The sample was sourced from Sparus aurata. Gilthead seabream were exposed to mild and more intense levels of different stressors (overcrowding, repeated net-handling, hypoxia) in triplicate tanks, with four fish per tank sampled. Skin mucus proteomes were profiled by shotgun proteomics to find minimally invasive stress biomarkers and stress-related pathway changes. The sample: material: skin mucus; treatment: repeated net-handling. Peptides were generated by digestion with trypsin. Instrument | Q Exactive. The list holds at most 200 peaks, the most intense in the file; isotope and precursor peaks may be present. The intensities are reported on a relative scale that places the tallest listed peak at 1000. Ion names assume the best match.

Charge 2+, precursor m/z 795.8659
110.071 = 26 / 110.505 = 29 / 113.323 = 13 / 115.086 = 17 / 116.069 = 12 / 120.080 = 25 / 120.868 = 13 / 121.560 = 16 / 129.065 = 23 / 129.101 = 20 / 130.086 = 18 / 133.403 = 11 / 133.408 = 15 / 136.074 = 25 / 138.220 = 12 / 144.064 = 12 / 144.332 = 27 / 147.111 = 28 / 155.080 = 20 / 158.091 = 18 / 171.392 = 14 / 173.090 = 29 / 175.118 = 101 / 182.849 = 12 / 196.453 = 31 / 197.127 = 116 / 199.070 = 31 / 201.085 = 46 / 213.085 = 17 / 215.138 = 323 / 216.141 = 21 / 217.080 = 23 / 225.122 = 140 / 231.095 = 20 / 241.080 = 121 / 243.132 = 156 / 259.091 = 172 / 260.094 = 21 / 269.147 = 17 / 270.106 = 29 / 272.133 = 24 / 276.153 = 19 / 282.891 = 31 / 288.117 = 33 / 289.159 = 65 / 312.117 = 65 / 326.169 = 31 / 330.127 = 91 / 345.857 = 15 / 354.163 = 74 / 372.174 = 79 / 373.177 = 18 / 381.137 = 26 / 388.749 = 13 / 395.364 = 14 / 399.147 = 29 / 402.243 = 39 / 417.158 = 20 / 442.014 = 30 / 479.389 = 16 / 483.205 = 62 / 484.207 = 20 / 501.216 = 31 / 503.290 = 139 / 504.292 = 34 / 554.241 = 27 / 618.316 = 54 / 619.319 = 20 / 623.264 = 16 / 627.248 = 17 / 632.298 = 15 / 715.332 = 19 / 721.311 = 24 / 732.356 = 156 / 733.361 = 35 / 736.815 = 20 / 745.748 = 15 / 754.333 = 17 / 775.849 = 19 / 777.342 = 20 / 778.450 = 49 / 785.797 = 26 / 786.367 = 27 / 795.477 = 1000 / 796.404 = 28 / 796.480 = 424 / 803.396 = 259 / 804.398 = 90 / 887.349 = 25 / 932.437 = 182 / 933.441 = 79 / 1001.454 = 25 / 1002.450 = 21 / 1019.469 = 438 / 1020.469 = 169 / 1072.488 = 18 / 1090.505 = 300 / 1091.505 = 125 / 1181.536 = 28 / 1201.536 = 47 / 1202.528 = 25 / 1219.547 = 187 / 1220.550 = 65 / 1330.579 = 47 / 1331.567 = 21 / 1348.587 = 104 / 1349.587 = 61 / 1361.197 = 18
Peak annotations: 1019.47 is y9, 215.14 is a2, 1090.51 is y10, 803.40 is y7, 1219.55 is y11, 932.44 is y8, 259.09 is internal EE, 1020.47 is y9+i, 243.13 is b2, 732.36 is y6, 225.12 is b2-18, 503.29 is y4, 1091.51 is y10+i, 241.08 is internal EE-18, 1348.59 is y12, 175.12 is y1, 330.13 is internal EEA, 804.40 is y7+i, 933.44 is y8+i, 372.17 is b3, 354.16 is b3-18, 289.16 is y2, 312.12 is internal EEA-18, 1220.55 is y11+i, 483.21 is b4-18, 1349.59 is y12+i, 618.32 is y5, 1330.58 is y12-18, 1201.54 is y11-18, 201.09 is internal EA, 402.24 is y3, 733.36 is y6+i, 504.29 is y4+i, 288.12 is internal EAS, 199.07 is internal SE-18, 501.22 is b4, 270.11 is internal EAS-18, 173.09 is internal EA-28, 554.24 is b5-18, 786.37 is y7-17, 1001.45 is y9-18, 272.13 is y2-17, 217.08 is internal SE, 1002.45 is y9-18+i, 216.14 is a2+i, 260.09 is internal EE+i, 417.16 is internal EEAS, 619.32 is y5+i, 231.10 is internal EE-28, 484.21 is b4-18+i, 715.33 is y6-17, 158.09 is y1-17, 1072.49 is y10-18, 373.18 is b3+i
Possible identities:
1. ELEEASEANDTLNR (confidence 99%)
PTMs: none
Matched intensity: 64%
Bonds covered: 12 of 13
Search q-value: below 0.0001
Measured neutral mass: 1589.717 Da
Residues the ladder does not order: E1-L2